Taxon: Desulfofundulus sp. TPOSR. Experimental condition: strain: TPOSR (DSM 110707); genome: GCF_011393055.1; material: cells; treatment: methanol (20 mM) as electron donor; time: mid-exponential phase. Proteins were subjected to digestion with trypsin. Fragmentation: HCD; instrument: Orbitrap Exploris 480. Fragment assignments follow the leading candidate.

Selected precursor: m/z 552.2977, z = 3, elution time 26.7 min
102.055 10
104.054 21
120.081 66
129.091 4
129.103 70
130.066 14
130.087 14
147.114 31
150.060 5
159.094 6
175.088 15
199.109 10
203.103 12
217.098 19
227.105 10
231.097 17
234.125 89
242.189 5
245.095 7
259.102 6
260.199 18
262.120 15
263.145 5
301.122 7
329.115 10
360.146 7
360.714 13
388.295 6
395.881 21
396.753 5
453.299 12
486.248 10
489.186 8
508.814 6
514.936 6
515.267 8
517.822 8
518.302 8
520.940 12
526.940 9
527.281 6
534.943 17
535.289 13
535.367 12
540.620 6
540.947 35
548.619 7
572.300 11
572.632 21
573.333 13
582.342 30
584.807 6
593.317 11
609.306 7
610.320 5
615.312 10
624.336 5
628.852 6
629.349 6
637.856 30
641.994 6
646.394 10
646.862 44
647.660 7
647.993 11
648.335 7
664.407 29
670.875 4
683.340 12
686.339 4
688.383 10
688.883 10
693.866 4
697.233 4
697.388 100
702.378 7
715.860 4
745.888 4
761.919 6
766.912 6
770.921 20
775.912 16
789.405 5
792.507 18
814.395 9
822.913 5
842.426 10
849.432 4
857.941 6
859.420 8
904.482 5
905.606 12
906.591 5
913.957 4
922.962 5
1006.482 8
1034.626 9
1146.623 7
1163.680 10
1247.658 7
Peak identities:
y1 147.11
y2 260.20
y3 388.30
y4 535.37
y5 664.41
y6 792.51
y6++ 396.75
y7++ 453.30
y8 1034.63
y8++ 517.82
y9 1163.68
y9++ 582.34
y10++ 646.86
y11++ 697.39
y12++ 770.92
b2 262.12
y1-H2O 129.10
y1-NH3 130.09
y2-H2O 242.19
y5-H2O 646.39
y8-H2O++ 508.81
y9-H2O++ 573.33
y10-H2O++ 637.86
y11-H2O++ 688.38
y11-NH3++ 688.88
y12-H2O++ 761.92
b2-NH3 245.10
b12-H2O++ 745.89
a2 234.13
internal-TEEE 489.19
internal-LKEF 518.30
imm(E) 102.06
imm(F) 120.08
Candidates, best first:
1. NFTEEELKEFKIK (confidence 0.99)
Mass error: +6.0 ppm | Cleavages seen: 12 of 12 | Source protein: Dissimilatory sulfite reductase alpha subunit (SAMN02745219_00872, A0A1M6D9M2) | Residues: 26-38 | Precursor neutral mass: 1653.871 Da